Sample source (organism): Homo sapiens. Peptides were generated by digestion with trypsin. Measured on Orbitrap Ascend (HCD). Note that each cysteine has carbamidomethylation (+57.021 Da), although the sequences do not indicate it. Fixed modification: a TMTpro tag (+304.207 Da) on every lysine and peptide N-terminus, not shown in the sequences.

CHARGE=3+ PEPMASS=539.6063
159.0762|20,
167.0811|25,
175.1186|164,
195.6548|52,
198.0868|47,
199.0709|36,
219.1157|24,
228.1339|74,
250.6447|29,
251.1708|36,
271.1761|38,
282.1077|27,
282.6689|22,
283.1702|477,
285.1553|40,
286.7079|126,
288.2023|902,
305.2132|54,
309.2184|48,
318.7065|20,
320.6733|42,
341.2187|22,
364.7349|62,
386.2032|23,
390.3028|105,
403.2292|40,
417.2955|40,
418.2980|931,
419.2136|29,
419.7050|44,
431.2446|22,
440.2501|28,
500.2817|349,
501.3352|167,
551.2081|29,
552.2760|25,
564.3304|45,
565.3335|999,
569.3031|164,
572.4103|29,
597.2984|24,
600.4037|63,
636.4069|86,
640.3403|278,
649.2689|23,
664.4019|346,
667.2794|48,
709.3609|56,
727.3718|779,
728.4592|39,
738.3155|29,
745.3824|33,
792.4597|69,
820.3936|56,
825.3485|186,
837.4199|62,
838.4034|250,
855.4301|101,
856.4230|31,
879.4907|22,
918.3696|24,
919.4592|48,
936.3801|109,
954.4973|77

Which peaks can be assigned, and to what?
159.0762: internal-SA, 175.1186: y1, 228.1339: internal-VQ, 250.6447: y4²⁺, 271.1761: y2-NH3, 285.1553: y5-H3PO4²⁺, 288.2023: y2, 305.2132: tag ion, 320.6733: y6-H3PO4²⁺, 386.2032: y3-NH3, 390.3028: a1, 403.2292: y3, 418.2980: b1, 500.2817: y4, 501.3352: b2-CH4SO, 565.3335: b2, 569.3031: y5-H3PO4, 600.4037: b3-CH4SO, 636.4069: a3, 640.3403: y6-H3PO4, 649.2689: y5-H2O, 664.4019: b3, 667.2794: y5, 727.3718: y7-H3PO4, 728.4592: b4-CH4SO, 738.3155: y6, 792.4597: b4, 825.3485: y7, 855.4301: y8-H3PO4, 879.4907: b5, 936.3801: y8-NH3, 954.4973: y9-H3PO4

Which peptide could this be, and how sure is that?
IM[+15.9949]VQSAS[+79.9663]PDIR, 99%

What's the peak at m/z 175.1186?
Ion: y1. m/z: 175.1186. Corresponds to the last residue (R), charge 1+.

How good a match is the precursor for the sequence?
The calculated value is m/z 539.6061, and the resulting error is +0.3 ppm.

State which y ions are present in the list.
y1, y2, y3, y4, y5, y6 and y7.

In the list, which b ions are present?
b1, b2, b3, b4 and b5.